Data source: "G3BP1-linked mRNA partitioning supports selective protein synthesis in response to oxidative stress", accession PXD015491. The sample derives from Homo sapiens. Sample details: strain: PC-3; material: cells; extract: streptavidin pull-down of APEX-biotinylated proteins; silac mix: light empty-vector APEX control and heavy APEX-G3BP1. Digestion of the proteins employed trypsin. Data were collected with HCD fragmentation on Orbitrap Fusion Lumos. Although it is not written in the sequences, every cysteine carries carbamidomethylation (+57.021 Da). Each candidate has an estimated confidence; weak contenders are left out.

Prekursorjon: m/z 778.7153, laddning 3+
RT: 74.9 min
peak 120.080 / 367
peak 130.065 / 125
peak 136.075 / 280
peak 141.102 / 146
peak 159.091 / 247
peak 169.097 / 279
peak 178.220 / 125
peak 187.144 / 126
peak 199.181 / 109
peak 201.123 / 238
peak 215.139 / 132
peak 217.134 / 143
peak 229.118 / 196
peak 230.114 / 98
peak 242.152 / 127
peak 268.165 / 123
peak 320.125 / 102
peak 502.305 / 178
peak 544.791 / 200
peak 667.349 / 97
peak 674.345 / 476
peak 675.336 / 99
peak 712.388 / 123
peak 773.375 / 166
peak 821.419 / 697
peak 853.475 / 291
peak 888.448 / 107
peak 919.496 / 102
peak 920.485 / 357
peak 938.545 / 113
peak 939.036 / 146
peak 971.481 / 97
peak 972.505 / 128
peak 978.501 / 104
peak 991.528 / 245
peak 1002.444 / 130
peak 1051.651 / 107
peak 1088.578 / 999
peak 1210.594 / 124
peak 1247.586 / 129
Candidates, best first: {"VEESTQVGGDPFPAVFGDFLGR(+10.01)": "fairly confident"}
Mods: a heavy SILAC label on R22
Calculated mass: 2333.1203 Da
Intensity explained: 63%
Bond coverage: 10 of 21
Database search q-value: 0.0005
Protein: Filamin-C (FLNC, Q14315)
Residues: 2207-2228
Protein's organism: Homo sapiens
Neutral mass: 2333.124 Da
Order not shown by the fragments: V1-E2, E3-V7, G8-D10, P11-F12, G17-D18, F19-L20, G21-R22
Fragment ions:
peak 120.080 / 367 (immonium F)
peak 130.065 / 125 (?)
peak 136.075 / 280 (?)
peak 141.102 / 146 (int PA-CO)
peak 159.091 / 247 (?)
peak 169.097 / 279 (int PA)
peak 178.220 / 125 (?)
peak 187.144 / 126 (?)
peak 199.181 / 109 (?)
peak 201.123 / 238 (a2)
peak 215.139 / 132 (?)
peak 217.134 / 143 (?)
peak 229.118 / 196 (b2)
peak 230.114 / 98 (int TQ)
peak 242.152 / 127 (y2)
peak 268.165 / 123 (int PAV)
peak 320.125 / 102 (int FGD)
peak 502.305 / 178 (y4)
peak 544.791 / 200 (y10²⁺)
peak 667.349 / 97 (?)
peak 674.345 / 476 (y6)
peak 675.336 / 99 (?)
peak 712.388 / 123 (?)
peak 773.375 / 166 (b7)
peak 821.419 / 697 (y7)
peak 853.475 / 291 (?)
peak 888.448 / 107 (?)
peak 919.496 / 102 (?)
peak 920.485 / 357 (y8)
peak 938.545 / 113 (?)
peak 939.036 / 146 (?)
peak 971.481 / 97 (?)
peak 972.505 / 128 (?)
peak 978.501 / 104 (?)
peak 991.528 / 245 (y9)
peak 1002.444 / 130 (b10)
peak 1051.651 / 107 (?)
peak 1088.578 / 999 (y10)
peak 1210.594 / 124 (?)
peak 1247.586 / 129 (?)